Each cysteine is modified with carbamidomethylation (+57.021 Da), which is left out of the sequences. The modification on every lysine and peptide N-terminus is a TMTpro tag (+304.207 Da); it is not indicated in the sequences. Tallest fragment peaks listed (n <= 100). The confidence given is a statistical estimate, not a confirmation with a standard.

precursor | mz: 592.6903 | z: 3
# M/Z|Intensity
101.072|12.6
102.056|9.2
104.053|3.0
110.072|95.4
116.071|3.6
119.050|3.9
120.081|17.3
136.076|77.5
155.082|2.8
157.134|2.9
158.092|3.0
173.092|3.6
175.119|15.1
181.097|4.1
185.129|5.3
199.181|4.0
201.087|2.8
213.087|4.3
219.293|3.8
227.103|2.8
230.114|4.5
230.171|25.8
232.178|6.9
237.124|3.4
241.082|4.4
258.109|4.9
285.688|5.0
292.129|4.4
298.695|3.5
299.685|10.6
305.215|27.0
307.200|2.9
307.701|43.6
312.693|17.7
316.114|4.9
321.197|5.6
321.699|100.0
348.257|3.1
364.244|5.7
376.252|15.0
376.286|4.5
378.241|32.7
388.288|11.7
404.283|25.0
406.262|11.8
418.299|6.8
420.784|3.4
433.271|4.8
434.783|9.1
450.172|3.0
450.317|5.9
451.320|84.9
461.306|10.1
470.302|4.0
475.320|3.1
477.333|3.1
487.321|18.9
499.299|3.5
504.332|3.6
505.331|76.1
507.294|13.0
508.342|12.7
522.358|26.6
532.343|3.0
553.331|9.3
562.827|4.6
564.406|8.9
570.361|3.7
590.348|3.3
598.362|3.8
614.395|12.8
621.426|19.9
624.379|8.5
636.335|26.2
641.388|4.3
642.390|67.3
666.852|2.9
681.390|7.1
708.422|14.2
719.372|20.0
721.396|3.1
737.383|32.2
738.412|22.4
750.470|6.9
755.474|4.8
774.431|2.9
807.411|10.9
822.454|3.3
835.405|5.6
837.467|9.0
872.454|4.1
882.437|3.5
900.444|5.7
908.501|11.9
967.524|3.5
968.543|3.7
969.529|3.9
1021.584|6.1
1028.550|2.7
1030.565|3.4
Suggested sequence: VTHILAEDAAK [0.99]
Molecular formula: C67[13C]14H136N16[15N]4O23
Calculated monoisotopic mass: 1775.0438 Da
Bond coverage: 9 of 10
Interpreted peaks: 102.056 = imm. E | 110.072 = imm. H | 157.134 = internal-LA-CO | 173.092 = internal-AE-CO | 185.129 = internal-LA | 201.087 = internal-AE | 258.109 = internal-DAA | 305.215 = whole tag | 312.693 = b3-H2O^2+ | 316.114 = internal-AED | 321.699 = b3^2+ | 376.286 = a1 | 378.241 = b4^2+ | 404.283 = b1 | 434.783 = b5^2+ | 451.320 = y1 | 470.302 = b6^2+ | 477.333 = a2 | 487.321 = b2-H2O | 505.331 = b2 | 522.358 = y2 | 614.395 = a3 | 624.379 = b3-H2O | 642.390 = b3 | 708.422 = y4 | 755.474 = b4 | 837.467 = y5 | 908.501 = y6 | 1021.584 = y7
Looks chimeric with: AMETYQEGLK, 3+, precursor 593.33. Ions: 507.294 = b2 | 564.406 = y2 | 621.426 = y3 | 636.335 = b3 | 737.383 = b4 | 750.470 = y4 | 900.444 = b5

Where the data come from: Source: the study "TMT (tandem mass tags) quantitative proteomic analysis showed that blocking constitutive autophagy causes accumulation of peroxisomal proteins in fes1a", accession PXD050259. Sample species: Arabidopsis thaliana. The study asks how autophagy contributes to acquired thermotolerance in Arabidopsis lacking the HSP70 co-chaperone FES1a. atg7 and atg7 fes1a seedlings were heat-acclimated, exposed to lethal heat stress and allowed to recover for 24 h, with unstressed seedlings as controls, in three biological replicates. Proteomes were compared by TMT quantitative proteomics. The sample: material: seedlings; medium: MS solid medium. enzyme=trypsin. Acquisition details: instrument Q Exactive HF, fragmentation HCD.